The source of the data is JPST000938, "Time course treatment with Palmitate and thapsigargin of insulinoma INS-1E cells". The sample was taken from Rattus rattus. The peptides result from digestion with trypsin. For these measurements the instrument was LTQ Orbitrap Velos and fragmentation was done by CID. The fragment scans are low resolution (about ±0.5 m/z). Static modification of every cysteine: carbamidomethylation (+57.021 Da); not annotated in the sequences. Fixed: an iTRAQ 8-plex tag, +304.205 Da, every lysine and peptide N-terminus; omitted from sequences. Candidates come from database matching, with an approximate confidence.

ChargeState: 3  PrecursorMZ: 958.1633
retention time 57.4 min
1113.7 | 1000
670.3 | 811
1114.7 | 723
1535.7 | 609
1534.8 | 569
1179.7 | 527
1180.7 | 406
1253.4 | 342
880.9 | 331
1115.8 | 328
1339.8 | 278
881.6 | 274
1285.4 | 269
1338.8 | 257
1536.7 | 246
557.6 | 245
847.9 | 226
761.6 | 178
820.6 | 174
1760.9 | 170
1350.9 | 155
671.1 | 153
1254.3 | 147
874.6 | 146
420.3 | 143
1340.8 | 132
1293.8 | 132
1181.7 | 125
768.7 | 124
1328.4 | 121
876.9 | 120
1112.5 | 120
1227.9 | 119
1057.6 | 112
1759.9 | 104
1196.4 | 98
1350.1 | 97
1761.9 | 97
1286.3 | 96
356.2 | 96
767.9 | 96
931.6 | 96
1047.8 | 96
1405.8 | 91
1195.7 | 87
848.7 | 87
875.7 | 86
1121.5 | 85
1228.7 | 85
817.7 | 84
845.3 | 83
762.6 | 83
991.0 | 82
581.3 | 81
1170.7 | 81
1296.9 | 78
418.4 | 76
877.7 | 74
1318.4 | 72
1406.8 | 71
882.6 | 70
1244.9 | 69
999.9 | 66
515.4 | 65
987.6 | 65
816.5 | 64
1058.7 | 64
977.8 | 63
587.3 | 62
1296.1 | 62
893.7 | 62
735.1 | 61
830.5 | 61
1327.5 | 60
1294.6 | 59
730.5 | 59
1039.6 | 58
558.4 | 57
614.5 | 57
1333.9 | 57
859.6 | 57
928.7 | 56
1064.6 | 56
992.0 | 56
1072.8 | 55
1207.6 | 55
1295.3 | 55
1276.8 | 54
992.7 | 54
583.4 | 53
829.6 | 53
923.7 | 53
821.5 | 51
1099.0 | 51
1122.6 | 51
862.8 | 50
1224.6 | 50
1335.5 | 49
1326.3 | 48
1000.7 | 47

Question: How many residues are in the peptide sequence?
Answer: 25 residues in total.

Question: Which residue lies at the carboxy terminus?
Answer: Arginine, written R.

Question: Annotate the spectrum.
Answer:
515.4: y4
614.5: y5 +V
761.6: y6 +M(+15.99)
874.6: y7 +I
1113.7: y10 +PAA
557.6: y10^2
1338.8: y13 +PGA
670.3: y13^2
847.9: y16^2 +PEE
418.4: b1 +L
817.7: b6
1064.6: b8 +CS
1276.8: b10 +DP
1405.8: b11 +E
1534.8: b12 +E
767.9: b12^2
816.5: b13^2 +P
845.3: b14^2 +G
1759.9: b15 +A
880.9: b15^2
1350.1: b24^2
928.7: y8-NH3
991.0: b18-H2O^2
1047.8: b19-H2O^2
1170.7: b21-H2O^2
1179.7: b9 or b21^2
1227.9: b22-H2O^2 or y24^2
762.6: y6 isotope
875.7: y7 isotope
1114.7: y10 isotope
1406.8: b11 isotope
1535.7: b12 isotope

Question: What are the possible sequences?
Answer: LAGTGLCSDPEEPGAPAAIM(+15.99)VNLLR [0.99]

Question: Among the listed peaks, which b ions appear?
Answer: b1, b6, b8, b10, b11, b12, b13, b14, b15 and b24.

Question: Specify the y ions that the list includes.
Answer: y4, y5, y6, y7, y10, y13 and y16.

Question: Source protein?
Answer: NLR family member X1 (Nlrx1, Q5FVQ8, Rattus norvegicus), residues 251 to 275.

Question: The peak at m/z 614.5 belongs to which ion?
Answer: m/z 614.5 corresponds to y5, i.e. the last 5 residues (VNLLR), charge 1+.